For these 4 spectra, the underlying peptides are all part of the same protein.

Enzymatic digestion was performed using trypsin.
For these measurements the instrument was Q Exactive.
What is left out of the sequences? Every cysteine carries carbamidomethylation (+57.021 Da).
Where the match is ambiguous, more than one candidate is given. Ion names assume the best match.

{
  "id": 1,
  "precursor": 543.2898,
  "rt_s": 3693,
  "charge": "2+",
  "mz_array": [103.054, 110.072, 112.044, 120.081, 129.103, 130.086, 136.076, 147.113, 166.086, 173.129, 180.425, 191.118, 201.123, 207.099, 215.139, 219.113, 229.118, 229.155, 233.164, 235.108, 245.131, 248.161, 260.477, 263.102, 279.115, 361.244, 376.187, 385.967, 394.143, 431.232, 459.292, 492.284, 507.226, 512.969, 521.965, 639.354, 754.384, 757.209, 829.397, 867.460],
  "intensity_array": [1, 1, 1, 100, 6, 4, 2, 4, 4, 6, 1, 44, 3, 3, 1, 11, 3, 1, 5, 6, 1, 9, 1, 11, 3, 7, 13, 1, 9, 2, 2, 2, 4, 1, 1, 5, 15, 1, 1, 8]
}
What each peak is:
y(1)+: 147.113
y(2)+: 248.161
y(3)+: 361.244
y(4)+: 492.284
y(5)+: 639.354
y(6)+: 754.384
y(7)+: 867.460
b(2)+: 219.113
y(1)-H2O+: 129.103
y(1)-NH3+: 130.086
a(2)+: 191.118
internal ID-CO: 201.123
internal LT: 215.139
internal ID: 229.118
internal DF-CO: 235.108
internal ML: 245.131
internal DF: 263.102
internal FM: 279.115
internal FID: 376.187
internal DFM: 394.143
internal IDFM: 507.226
Imm-F: 120.081
Assignment: AFIDFMLTK, 99%

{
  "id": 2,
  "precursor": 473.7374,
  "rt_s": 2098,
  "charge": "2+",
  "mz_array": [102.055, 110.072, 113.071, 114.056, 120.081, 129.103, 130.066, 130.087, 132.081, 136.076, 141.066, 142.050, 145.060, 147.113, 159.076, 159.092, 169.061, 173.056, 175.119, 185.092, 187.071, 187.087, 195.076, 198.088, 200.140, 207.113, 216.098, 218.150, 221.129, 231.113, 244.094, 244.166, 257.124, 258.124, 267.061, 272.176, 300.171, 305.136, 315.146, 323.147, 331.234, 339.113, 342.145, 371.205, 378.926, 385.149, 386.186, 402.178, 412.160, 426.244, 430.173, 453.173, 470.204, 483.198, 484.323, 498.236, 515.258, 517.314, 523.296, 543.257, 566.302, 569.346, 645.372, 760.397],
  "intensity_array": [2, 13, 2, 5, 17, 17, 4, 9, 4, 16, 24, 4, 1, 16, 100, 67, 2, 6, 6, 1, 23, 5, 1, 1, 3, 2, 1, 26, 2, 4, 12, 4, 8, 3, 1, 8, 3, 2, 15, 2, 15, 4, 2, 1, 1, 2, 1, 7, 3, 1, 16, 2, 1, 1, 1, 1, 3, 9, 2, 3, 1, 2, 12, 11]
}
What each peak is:
y(1)+: 147.113
y(2)+: 218.150
y(3)+: 331.234
y(4)+: 517.314
y(6)+: 645.372
y(7)+: 760.397
b(2)+: 187.071
y(1)-H2O+: 129.103
y(1)-NH3+: 130.087
y(2)-H2O+: 200.140
b(2)-H2O+: 169.061
a(2)+: 159.076
internal DG-CO: 145.060
internal DG: 173.056
internal ADG: 244.094
internal AW: 258.124
internal WI-CO: 272.176
internal WI: 300.171
internal GAW: 315.146
internal AWI: 371.205
internal DGAW: 430.173
Imm-W: 159.092
Assignment: DADGAWIAK, 99%

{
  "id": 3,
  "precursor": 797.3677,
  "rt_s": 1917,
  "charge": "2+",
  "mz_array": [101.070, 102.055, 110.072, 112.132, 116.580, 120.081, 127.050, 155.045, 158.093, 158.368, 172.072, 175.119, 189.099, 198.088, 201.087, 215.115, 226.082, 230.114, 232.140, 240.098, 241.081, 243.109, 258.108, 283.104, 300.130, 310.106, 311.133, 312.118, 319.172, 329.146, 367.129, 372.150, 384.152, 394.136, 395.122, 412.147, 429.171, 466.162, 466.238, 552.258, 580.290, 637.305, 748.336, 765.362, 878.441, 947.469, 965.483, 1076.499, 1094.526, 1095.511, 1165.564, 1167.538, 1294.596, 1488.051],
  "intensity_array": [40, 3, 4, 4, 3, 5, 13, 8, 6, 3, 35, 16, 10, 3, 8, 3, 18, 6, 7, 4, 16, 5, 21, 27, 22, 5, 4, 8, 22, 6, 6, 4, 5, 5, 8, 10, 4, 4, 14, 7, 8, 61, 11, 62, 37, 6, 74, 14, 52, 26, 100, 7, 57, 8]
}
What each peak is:
y(1)+: 175.119
y(2)+: 232.140
y(3)+: 319.172
y(4)+: 466.238
y(5)+: 580.290
y(6)+: 637.305
y(7)+: 765.362
y(8)+: 878.441
y(9)+: 965.483
y(10)+: 1094.526
y(11)+: 1165.564
y(12)+: 1294.596
b(2)+: 172.072
b(3)+: 300.130
b(4)+: 429.171
y(1)-NH3+: 158.093
y(2)-NH3+: 215.115
y(7)-NH3+: 748.336
y(9)-H2O+: 947.469
y(10)-H2O+: 1076.499
b(2)-NH3+: 155.045
b(3)-NH3+: 283.104
b(4)-NH3+: 412.147
internal EA: 201.087
internal QE-CO: 230.114
internal QE-H2O: 240.098
internal NQ: 243.109
internal QE: 258.108
internal QEA-H2O: 311.133
internal QEA: 329.146
internal NQE: 372.150
Imm-Q: 101.070
Imm-E: 102.055
Imm-F: 120.081
Assignment: GNQEAESLQGNFSGR, 99%

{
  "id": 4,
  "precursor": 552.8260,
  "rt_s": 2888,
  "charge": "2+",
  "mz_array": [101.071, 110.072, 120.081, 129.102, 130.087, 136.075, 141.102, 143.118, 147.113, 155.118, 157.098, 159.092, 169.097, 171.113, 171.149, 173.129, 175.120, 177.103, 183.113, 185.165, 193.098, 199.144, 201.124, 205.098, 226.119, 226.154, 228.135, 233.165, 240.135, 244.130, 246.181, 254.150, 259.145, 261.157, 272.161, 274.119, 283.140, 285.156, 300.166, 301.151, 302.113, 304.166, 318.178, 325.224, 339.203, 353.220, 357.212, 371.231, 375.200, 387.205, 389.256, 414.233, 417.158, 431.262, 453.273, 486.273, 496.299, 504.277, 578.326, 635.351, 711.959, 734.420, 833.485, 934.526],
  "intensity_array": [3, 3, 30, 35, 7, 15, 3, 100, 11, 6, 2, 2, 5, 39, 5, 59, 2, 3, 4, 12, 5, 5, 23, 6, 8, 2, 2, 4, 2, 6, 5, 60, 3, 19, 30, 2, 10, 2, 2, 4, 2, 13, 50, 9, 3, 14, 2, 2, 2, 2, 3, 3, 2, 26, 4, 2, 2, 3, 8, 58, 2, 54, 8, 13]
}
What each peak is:
y(1)+: 147.113
y(2)+: 261.157
y(3)+: 318.178
y(4)+: 431.262
y(5)+: 578.326
y(6)+: 635.351
y(7)+: 734.420
y(8)+: 833.485
b(2)+: 171.113
b(3)+: 272.161
b(4)+: 371.231
y(1)-H2O+: 129.102
y(1)-NH3+: 130.087
y(2)-NH3+: 244.130
y(3)-H2O+: 300.166
y(3)-NH3+: 301.151
y(4)-NH3+: 414.233
b(3)-H2O+: 254.150
b(4)-H2O+: 353.220
a(2)+: 143.118
internal VG: 157.098
internal VV-CO: 171.149
internal TV-CO: 173.129
internal GF-CO: 177.103
internal TV-H2O: 183.113
internal VV: 199.144
internal TV: 201.124
internal GF: 205.098
internal IGN: 285.156
internal VGF: 304.166
internal TVVG: 357.212
internal GFIG: 375.200
Imm-F: 120.081
Assignment: GITVVGFIGNK, 99%

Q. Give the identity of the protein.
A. ABC transporter periplasmic substrate-binding protein (TPE_0248, S6A7V5, Treponema pedis).

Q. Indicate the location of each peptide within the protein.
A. GNQEAESLQGNFSGR (55-69), DADGAWIAK (153-161), GITVVGFIGNK (162-172), AFIDFMLTK (305-313).

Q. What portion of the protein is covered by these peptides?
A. They cover 12% of the protein, 44 of its 372 residues.